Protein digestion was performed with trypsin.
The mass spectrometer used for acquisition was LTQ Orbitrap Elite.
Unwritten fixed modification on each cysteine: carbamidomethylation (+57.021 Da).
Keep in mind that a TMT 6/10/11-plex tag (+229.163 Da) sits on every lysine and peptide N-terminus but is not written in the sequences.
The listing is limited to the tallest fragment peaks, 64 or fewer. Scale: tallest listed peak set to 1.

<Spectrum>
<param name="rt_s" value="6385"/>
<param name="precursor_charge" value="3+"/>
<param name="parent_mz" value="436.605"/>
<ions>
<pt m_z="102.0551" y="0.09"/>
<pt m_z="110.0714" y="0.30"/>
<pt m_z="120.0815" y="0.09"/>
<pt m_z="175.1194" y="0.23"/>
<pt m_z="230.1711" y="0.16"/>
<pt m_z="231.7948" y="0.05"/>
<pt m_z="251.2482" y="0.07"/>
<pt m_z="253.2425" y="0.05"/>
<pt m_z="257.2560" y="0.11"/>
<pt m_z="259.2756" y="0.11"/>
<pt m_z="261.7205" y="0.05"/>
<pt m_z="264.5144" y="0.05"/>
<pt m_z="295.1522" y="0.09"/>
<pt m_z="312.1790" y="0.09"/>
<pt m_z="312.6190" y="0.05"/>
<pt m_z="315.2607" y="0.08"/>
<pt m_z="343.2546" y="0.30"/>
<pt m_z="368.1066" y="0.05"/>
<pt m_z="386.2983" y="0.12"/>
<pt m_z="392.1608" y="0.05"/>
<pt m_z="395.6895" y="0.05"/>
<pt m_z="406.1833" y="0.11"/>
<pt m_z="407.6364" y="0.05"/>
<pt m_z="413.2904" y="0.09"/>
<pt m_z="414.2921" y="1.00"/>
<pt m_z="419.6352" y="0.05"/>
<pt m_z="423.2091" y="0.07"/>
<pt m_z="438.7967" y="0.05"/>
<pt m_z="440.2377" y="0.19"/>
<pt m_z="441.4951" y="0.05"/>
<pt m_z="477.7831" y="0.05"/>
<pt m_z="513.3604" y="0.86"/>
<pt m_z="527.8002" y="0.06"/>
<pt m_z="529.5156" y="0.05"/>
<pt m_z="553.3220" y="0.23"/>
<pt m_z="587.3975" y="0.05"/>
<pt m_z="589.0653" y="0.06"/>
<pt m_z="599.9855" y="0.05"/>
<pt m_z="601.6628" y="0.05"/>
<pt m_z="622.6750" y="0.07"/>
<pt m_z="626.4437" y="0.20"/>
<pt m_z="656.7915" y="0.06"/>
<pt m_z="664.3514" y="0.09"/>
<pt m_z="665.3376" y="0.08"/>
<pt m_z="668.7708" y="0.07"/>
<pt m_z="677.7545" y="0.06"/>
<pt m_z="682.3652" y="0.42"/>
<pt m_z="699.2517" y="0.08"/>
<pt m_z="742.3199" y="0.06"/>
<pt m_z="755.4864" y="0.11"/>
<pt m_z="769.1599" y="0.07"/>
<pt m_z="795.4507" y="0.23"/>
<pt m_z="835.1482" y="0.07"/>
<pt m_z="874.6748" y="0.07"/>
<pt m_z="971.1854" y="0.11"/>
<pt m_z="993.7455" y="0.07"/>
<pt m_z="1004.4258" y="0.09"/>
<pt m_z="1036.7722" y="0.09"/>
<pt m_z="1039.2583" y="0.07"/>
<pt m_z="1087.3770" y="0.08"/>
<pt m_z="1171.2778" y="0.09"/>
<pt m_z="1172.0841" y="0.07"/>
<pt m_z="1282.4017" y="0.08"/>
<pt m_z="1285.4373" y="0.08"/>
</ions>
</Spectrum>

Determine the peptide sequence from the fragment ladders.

A precursor at m/z 436.605 with charge 3+ means a neutral mass of 1306.793 Da.

y ladder as read from the C-terminus, with water plus a proton (19.018) as the base:
y1 175.1194: +156.1016 = R
y2 312.1790: +137.0596 = H
y3 440.2377: +128.0587 = Q
y4 553.3220: +113.0843 = L/I
y5 682.3652: +129.0432 = E
y6 795.4507: +113.0855 = L/I
Beyond the last y ion, up to the whole peptide (MH+): 512.35 = an unread stretch

b series, reading in from the N-terminus, initial value a proton (1.007):
b1 343.2546: +342.2473 = L/I with the terminal +229.16
b2 414.2921: +71.0375 = A
b3 513.3604: +99.0683 = V
b4 626.4437: +113.0833 = L/I
b5 755.4864: +129.0427 = E

We match the spectrum to LAVLELQHR, calculated mass 1306.792 Da. Telling L from I takes more than these masses.

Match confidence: 0.99
Peak labels: 414.2921 -> b2 | 513.3604 -> b3 | 682.3652 -> y5 | 343.2546 -> b1 | 110.0714 -> immonium H | 553.3220 -> y4 | 795.4507 -> y6 | 175.1194 -> y1 | 626.4437 -> b4 | 440.2377 -> y3 | 230.1711 -> whole tag | 386.2983 -> a2 | 755.4864 -> b5 | 295.1522 -> y2-NH3 | 102.0551 -> immonium E | 664.3514 -> y5-H2O | 312.1790 -> y2 | 315.2607 -> a1 | 665.3376 -> y5-NH3 | 423.2091 -> y3-NH3